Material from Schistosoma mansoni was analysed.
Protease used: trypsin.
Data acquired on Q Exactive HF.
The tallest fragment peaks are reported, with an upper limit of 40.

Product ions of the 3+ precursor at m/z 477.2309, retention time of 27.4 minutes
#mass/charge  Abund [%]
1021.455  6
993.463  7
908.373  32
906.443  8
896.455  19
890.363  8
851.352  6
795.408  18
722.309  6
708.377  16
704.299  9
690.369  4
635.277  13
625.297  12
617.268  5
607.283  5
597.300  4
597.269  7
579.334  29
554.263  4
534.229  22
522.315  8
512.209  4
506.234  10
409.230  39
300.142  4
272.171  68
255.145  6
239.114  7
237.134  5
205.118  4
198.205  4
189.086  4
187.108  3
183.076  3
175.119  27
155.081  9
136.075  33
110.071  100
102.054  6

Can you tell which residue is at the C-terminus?
It is arginine (R).

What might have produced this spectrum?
{"(pyro)-QADVHTSEGLHPR": "firm"}

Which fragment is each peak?
| m/z | ion |
|---|---|
| 102.054 | imm(E) |
| 110.071 | imm(H) |
| 155.081 | a2 |
| 175.119 | y1 |
| 183.076 | b2 |
| 189.086 | internal TS |
| 205.118 | y3²⁺ |
| 237.134 | internal VH |
| 239.114 | internal HT |
| 255.145 | y2-NH3 |
| 272.171 | y2 |
| 409.230 | y3 |
| 506.234 | a5 |
| 522.315 | y4 |
| 534.229 | b5 |
| 579.334 | y5 |
| 607.283 | a6 |
| 617.268 | b6-H2O |
| 635.277 | b6 |
| 690.369 | y6-H2O |
| 704.299 | b7-H2O |
| 708.377 | y6 |
| 722.309 | b7 |
| 795.408 | y7 |
| 851.352 | b8 |
| 890.363 | b9-H2O |
| 896.455 | y8 |
| 908.373 | b9 |
| 993.463 | a10 |
| 1021.455 | b10 |